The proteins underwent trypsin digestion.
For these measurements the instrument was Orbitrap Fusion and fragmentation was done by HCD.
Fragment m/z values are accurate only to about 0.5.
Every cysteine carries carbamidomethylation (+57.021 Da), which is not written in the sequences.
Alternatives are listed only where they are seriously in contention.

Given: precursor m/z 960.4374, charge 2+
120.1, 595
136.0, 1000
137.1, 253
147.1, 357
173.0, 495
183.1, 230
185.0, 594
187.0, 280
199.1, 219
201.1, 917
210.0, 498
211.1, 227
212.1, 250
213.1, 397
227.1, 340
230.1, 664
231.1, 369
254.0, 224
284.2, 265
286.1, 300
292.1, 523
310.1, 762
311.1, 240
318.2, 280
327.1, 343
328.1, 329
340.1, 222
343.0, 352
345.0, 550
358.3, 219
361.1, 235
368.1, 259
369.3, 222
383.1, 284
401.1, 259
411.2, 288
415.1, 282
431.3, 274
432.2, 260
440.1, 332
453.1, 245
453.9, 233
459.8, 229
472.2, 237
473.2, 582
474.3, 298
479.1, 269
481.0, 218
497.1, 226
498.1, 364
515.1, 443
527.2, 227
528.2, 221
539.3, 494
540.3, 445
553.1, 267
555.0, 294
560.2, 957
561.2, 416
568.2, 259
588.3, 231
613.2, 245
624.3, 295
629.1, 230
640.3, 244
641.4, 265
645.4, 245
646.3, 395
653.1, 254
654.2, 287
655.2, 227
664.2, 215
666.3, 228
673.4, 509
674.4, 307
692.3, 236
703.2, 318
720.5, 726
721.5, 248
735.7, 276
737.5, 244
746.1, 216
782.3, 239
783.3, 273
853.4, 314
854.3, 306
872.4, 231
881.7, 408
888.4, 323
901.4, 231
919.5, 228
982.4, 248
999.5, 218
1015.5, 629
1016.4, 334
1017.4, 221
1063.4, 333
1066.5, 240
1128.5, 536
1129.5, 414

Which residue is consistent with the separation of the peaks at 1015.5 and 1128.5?
A difference of 113.0 is observed; it matches leucine or isoleucine (L/I), residue mass 113.1.

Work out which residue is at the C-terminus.
K, lysine.

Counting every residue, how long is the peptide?
16 residues long.

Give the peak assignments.
ion	m/z
y1	147.1
y2	310.1
y3	473.2
y4	560.2
y5	673.4
y7	901.4
y8	1015.5
y9	1128.5
b2	230.1
b3	345.0
b6	664.2
y2-H2O	292.1
b2-H2O	212.1
b3-H2O	327.1
b4-NH3	415.1
imm Y	136.0
y4 iso1	561.2
y8 iso1	1016.4
y9 iso1	1129.5

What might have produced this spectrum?
DNDSTMQLNDIISYYK (99%)